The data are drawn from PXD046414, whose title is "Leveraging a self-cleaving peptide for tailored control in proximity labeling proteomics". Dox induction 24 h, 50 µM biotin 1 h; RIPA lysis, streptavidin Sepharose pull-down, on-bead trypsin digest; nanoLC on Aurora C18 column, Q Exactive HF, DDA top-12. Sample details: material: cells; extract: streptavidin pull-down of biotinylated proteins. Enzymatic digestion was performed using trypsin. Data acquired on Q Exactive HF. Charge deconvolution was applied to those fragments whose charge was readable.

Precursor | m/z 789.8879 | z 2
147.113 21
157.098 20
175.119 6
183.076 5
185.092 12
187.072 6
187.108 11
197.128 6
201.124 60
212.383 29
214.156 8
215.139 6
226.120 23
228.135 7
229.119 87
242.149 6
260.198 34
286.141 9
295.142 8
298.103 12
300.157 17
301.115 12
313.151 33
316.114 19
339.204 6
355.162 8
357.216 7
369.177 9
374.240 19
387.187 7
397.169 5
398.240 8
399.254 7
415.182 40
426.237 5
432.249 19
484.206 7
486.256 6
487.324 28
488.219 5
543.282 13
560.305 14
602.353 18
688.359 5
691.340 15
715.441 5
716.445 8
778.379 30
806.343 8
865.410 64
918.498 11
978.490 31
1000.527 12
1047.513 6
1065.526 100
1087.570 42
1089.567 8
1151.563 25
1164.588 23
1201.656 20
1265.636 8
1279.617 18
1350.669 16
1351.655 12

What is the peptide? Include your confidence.
VEADVSLSSMQGDLK, 0.99

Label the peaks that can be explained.
* 147.113 = y1
* 187.072 = int AD
* 187.108 = int VS
* 201.124 = a2
* 229.119 = b2
* 260.198 = y2
* 286.141 = int ADV
* 298.103 = int EAD-H2O
* 300.157 = b3
* 301.115 = int QGD
* 316.114 = int EAD
* 357.216 = y3-H2O
* 387.187 = a4
* 397.169 = b4-H2O
* 415.182 = b4
* 432.249 = y4
* 543.282 = y5-NH3
* 560.305 = y5
* 691.340 = y6
* 778.379 = y7
* 865.410 = y8
* 978.490 = y9
* 1047.513 = y10-H2O
* 1065.526 = y10
* 1164.588 = y11
* 1279.617 = y12
* 1350.669 = y13

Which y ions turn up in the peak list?
y1, y2, y4, y5, y6, y7, y8, y9, y10, y11, y12 and y13.

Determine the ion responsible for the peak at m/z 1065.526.
The ion y10 gives the peak at m/z 1065.526; it corresponds to the last 10 residues (SLSSMQGDLK), charge 1+.